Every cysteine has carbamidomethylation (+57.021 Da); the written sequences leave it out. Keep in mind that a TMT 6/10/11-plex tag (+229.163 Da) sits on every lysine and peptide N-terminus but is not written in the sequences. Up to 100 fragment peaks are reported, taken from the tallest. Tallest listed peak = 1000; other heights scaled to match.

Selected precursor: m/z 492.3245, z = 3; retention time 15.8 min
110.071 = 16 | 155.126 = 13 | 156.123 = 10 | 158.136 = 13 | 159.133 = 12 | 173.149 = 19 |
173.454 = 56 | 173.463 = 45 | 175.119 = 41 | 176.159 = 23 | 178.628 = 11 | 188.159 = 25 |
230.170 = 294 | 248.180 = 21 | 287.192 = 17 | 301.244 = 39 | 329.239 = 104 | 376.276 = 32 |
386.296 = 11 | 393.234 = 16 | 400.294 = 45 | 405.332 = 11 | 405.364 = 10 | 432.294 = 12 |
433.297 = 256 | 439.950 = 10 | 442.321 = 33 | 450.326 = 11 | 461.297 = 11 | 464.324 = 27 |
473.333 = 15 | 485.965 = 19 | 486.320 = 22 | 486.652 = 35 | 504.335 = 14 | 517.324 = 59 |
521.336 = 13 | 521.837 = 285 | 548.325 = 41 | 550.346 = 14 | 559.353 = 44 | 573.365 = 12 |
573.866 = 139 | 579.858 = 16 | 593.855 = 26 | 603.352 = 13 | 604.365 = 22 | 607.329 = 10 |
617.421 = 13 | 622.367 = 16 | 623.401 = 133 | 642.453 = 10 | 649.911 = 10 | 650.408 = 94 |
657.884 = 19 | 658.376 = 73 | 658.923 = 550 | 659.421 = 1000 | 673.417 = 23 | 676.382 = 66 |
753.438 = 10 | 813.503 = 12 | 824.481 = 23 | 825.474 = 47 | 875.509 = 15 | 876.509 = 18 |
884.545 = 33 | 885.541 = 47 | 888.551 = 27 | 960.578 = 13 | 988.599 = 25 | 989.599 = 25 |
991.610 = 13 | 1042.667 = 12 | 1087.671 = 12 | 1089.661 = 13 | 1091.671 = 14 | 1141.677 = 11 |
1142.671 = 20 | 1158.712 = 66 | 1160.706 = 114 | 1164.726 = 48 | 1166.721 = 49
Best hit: VLKQDGK
Confidence: confident, 99%
PTMs: only the fixed ones
Molecular formula: C58[13C]12H122N13[15N]3O17
Calculated mass: 1473.9487 Da
Intensity explained: 33%
Cleavages seen: 6 of 6
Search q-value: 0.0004
Protein: Spermine synthase (SMS, P52788)
Residues: 305-311
Species: Homo sapiens
Observed mass: 1473.952 Da
Residues the ladder does not order: none
Peak identities: y1 = 376.276, y2 = 433.297, y3 = 548.325, y4 = 676.382, y5^2+ = 517.324, y6^2+ = 573.866, b1 = 329.239, b2 = 442.321, b3^2+ = 400.294, b4^2+ = 464.324, b5 = 1042.667, b5^2+ = 521.837, b6^2+ = 550.346, y4-18 = 658.376, a1 = 301.244, prec-18^3+ = 486.320, prec-17^3+ = 486.652, tag ion = 230.170

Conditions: The sample comes from Homo sapiens. Recorded for this sample: material: sperm from semen; clinical group: normal. The digestion used trypsin. Recorded with HCD fragmentation (instrument: Orbitrap Fusion).